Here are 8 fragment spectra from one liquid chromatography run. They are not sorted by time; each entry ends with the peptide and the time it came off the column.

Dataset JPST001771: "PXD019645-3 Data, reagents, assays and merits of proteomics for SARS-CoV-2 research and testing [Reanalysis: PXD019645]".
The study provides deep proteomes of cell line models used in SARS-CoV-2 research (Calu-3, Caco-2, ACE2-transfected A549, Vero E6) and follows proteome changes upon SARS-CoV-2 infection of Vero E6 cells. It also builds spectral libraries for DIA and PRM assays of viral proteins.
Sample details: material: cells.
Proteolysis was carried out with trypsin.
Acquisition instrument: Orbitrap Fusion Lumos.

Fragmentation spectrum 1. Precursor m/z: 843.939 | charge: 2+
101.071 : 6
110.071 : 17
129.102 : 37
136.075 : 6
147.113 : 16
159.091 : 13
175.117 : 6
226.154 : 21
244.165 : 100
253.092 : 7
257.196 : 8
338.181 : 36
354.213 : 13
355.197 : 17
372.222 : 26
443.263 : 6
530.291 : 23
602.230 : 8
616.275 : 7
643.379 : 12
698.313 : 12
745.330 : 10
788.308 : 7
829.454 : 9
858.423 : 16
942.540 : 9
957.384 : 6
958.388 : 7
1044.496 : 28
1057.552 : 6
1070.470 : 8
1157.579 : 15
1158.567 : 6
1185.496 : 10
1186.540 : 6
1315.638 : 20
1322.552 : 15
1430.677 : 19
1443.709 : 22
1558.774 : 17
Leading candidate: KKDEEDLWISAQPK
Probability correct: 99%
Ions assigned:
101.071  immonium Q
129.102  y1-18
147.113  y1
159.091  immonium W
226.154  y2-18
244.165  y2
257.196  b2
354.213  b3-18
355.197  b3-17
372.222  b3
443.263  y4
530.291  y5
643.379  y6
745.330  b6
829.454  y7
858.423  b7
942.540  y8
1044.496  b8
1057.552  y9
1157.579  b9
1315.638  b11
1430.677  y12
1443.709  b12
1558.774  y13
Retention time: 7.0 min

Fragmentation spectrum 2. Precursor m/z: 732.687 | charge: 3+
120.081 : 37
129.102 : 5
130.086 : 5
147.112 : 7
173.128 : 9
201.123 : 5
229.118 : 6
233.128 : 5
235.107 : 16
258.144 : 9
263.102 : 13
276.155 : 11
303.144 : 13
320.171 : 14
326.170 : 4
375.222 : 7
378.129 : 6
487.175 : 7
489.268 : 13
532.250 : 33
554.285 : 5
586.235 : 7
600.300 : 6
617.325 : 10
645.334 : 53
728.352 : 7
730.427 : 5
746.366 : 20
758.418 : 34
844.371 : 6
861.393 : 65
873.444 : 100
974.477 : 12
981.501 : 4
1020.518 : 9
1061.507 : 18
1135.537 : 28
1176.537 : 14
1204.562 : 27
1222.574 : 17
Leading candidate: YRPDLIDFDSLDEQNVEK
Probability correct: 99%
Ions assigned:
120.081  immonium F
129.102  y1-18
130.086  y1-17
147.112  y1
173.128  int(SL-28)
201.123  int(SL)
229.118  int(DL)
235.107  int(DF-28)
258.144  y2-18
263.102  int(DF)
276.155  y2
303.144  b2-17
320.171  b2
326.170  int(PDL)
375.222  y3
378.129  int(DFD)
487.175  int(DEQN)
489.268  y4
532.250  b4
554.285  int(PDLID)
600.300  y5-17
617.325  y5
645.334  b5
728.352  y6-18
730.427  a6
746.366  y6
758.418  b6
844.371  y7-17
861.393  y7
873.444  b7
974.477  y8
1020.518  b8
1061.507  y9
1135.537  b9
1176.537  y10
1204.562  b10-18
1222.574  b10
Retention time: 12.2 min

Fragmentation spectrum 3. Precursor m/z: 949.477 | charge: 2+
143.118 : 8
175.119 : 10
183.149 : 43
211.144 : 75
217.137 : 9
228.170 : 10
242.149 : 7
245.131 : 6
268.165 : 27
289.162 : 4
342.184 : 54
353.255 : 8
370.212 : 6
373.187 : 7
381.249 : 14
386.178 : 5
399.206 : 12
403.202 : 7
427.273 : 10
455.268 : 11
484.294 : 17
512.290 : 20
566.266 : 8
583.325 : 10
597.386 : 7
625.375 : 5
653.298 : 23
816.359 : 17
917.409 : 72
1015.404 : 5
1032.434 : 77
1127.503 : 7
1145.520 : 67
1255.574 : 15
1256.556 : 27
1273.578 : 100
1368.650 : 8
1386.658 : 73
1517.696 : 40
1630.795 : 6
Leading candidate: GLPLMIQIDTYSYNNR
Probability correct: 99%
Ions assigned:
143.118  a2
175.119  y1
183.149  int(LP-28)
211.144  int(LP)
217.137  int(LM-28)
242.149  int(IQ)
245.131  int(LM)
268.165  b3
289.162  y2
342.184  int(PLM)
353.255  a4
373.187  int(MIQ)
381.249  b4
386.178  y3-17
403.202  y3
455.268  int(LPLM)
484.294  a5
512.290  b5
566.266  y4
583.325  int(PLMIQ)
625.375  b6
653.298  y5
816.359  y6
917.409  y7
1015.404  y8-17
1032.434  y8
1127.503  y9-18
1145.520  y9
1255.574  y10-18
1256.556  y10-17
1273.578  y10
1368.650  y11-18
1386.658  y11
1517.696  y12
1630.795  y13
Retention time: 14.7 min

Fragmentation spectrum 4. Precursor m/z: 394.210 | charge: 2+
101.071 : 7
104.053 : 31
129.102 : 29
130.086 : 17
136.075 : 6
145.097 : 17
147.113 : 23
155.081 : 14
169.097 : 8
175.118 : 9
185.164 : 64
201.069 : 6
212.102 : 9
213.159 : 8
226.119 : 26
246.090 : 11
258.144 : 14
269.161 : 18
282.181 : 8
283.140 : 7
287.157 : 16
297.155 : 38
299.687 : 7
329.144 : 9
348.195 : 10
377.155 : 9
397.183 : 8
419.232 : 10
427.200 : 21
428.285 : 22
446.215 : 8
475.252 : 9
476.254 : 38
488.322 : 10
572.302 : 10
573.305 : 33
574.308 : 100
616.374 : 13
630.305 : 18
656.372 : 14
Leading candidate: MNNPAIK
Probability correct: 90%
Ions assigned:
104.053  immonium M
129.102  y1-18
130.086  y1-17
147.113  y1
246.090  b2
428.285  y4
656.372  y6
Retention time: 3.8 min

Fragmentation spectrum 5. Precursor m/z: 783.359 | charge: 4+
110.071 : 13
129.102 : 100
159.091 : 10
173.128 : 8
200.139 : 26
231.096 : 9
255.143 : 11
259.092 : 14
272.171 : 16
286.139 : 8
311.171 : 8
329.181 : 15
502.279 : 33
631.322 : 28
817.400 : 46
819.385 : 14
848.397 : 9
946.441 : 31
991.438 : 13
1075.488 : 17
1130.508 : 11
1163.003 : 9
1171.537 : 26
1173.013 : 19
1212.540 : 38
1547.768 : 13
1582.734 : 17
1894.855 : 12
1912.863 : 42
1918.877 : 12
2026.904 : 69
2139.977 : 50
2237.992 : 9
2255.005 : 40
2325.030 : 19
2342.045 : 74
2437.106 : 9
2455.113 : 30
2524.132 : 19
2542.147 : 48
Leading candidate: AKEEMSLSDLNSQDRVDHEEWEMVPR
Probability correct: 99%
Ions assigned:
110.071  immonium H
159.091  immonium W
200.139  b2
231.096  int(EE-28)
255.143  y2-17
259.092  int(EE)
272.171  y2
311.171  b3-18
329.181  b3
502.279  y4
631.322  y5
817.400  y6
946.441  y7
991.438  b9
1075.488  y8
1163.003  y19-17^2
1171.537  y19^2
1212.540  y9
1582.734  y12
1894.855  y15-18
1912.863  y15
1918.877  b17
2026.904  y16
2139.977  y17
2237.992  y18-17
2255.005  y18
2325.030  y19-17
2342.045  y19
2437.106  y20-18
2455.113  y20
2524.132  y21-18
2542.147  y21
Retention time: 10.2 min

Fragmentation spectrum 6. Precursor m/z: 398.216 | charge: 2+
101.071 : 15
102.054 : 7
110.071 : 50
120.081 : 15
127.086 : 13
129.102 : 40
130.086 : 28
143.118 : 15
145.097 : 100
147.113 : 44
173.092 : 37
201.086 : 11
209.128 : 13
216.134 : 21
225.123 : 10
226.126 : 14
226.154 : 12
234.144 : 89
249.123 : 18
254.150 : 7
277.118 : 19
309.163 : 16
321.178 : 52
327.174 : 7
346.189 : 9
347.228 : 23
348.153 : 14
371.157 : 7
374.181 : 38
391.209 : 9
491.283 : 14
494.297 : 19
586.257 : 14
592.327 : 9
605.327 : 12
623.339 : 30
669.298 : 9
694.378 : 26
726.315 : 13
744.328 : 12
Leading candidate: TAEFLSK
Probability correct: 99%
Ions assigned:
102.054  immonium E
120.081  immonium F
129.102  y1-18
130.086  y1-17
145.097  a2
147.113  y1
173.092  b2
201.086  int(AE)
216.134  y2-18
234.144  y2
249.123  int(EF-28)
277.118  int(EF)
347.228  y3
348.153  int(AEF)
494.297  y4
605.327  y5-18
623.339  y5
694.378  y6
Retention time: 5.8 min

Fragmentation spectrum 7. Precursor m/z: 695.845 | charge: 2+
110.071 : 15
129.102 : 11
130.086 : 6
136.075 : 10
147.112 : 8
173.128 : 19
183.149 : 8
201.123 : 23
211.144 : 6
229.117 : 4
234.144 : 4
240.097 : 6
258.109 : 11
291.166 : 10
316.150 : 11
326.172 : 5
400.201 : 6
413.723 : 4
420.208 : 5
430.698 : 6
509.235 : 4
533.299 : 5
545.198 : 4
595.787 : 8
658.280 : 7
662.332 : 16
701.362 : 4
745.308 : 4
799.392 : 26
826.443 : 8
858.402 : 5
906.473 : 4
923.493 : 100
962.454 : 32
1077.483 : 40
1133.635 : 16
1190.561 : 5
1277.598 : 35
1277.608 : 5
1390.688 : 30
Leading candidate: ISLDYHEIEGSK
Probability correct: 99%
Ions assigned:
110.071  immonium H
129.102  y1-18
130.086  y1-17
136.075  immonium Y
147.112  y1
173.128  a2
201.123  b2
229.117  int(LD)
234.144  y2
291.166  y3
316.150  int(SLD)
400.201  y7^2
420.208  y4
509.235  int(HEIE)
545.198  int(DYHE)
595.787  y10^2
662.332  y6
799.392  y7
858.402  b7
962.454  y8
1077.483  y9
1190.561  y10
1277.598  y11
1390.688  precursor
Retention time: 8.7 min

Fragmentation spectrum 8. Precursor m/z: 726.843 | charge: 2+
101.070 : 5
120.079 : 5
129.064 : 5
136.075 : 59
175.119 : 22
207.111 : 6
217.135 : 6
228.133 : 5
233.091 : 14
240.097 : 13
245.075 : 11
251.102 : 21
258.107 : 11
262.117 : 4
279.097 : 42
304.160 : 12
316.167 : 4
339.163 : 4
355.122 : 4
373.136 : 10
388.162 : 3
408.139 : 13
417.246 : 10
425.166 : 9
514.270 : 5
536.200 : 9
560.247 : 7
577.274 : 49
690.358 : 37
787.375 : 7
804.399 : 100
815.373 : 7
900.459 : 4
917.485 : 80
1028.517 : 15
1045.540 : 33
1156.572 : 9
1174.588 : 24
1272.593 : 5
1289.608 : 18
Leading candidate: YDEQLNLC[Carbamidomethyl]LER
Probability correct: 99%
Ions assigned:
101.070  immonium Q
136.075  immonium Y
175.119  y1
228.133  int(LN)
240.097  int(EQ-18)
245.075  int(DE)
251.102  a2
258.107  int(EQ)
279.097  b2
304.160  y2
355.122  int(DEQ-18)
373.136  int(DEQ)
388.162  int(NLC[Carbamidomethyl])
408.139  b3
417.246  y3
514.270  y8-18^2
536.200  b4
560.247  y4-17
577.274  y4
690.358  y5
787.375  y6-17
804.399  y6
900.459  y7-17
917.485  y7
1028.517  y8-17
1045.540  y8
1156.572  y9-18
1174.588  y9
1272.593  y10-17
1289.608  y10
Retention time: 10.6 min